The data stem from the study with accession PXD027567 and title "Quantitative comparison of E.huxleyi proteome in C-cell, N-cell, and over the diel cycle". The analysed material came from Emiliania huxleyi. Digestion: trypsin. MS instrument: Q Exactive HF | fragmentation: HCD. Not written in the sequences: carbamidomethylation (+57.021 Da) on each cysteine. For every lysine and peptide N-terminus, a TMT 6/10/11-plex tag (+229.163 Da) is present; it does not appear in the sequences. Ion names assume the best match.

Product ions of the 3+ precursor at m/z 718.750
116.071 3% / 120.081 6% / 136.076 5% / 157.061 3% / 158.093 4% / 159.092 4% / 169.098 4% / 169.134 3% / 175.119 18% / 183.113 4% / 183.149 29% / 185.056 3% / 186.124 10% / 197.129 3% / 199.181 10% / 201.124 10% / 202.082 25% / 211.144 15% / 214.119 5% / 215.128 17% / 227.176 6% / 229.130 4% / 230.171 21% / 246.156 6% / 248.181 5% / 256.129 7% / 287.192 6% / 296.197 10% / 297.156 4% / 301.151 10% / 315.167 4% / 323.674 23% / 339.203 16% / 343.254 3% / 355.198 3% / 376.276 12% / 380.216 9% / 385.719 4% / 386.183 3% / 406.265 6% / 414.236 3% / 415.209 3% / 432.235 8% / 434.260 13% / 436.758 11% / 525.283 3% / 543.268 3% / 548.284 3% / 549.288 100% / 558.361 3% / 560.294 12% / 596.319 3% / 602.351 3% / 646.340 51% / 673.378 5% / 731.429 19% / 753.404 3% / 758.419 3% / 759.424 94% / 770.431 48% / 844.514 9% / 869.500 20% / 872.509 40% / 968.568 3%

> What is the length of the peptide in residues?
17 residues.

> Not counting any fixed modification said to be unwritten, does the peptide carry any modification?
Negative.

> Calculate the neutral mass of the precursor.
2153.228 Da, calculated as (m/z − 1.00728) × 3.

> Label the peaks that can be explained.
{"120.081": "imm F", "158.093": "y1-NH3", "159.092": "imm W", "169.134": "internal VP-CO", "175.119": "y1", "183.113": "internal LS-H2O", "183.149": "internal PL-CO", "186.124": "internal NV-CO", "197.129": "internal VP", "199.181": "internal LL-CO", "201.124": "internal LS", "202.082": "internal SN", "211.144": "internal PL", "214.119": "internal NV", "227.176": "internal LL", "229.130": "y2-NH3", "230.171": "tag ion", "246.156": "y2", "287.192": "b1", "296.197": "internal VVP", "297.156": "internal LSN-H2O", "301.151": "internal SNV", "315.167": "internal LSN", "339.203": "internal PIQ", "385.719": "y6++", "386.183": "internal QWA", "406.265": "a2", "414.236": "internal LSNV", "415.209": "y3-NH3", "432.235": "y3", "434.260": "b2", "525.283": "internal PIQW", "543.268": "y4-NH3", "549.288": "b3", "560.294": "y4", "596.319": "internal PIQWA", "646.340": "b4", "673.378": "y5", "731.429": "a5", "753.404": "y6-NH3", "759.424": "b5", "770.431": "y6", "844.514": "a6", "869.500": "y7", "872.509": "b6", "968.568": "y8"}

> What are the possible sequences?
GFDPLLLSNVVPIQWAR
Match confidence: 99%

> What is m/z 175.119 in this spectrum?
That's y1 at m/z 175.119, in other words the last residue (R), charge 1+.

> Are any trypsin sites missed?
Missed sites: 0.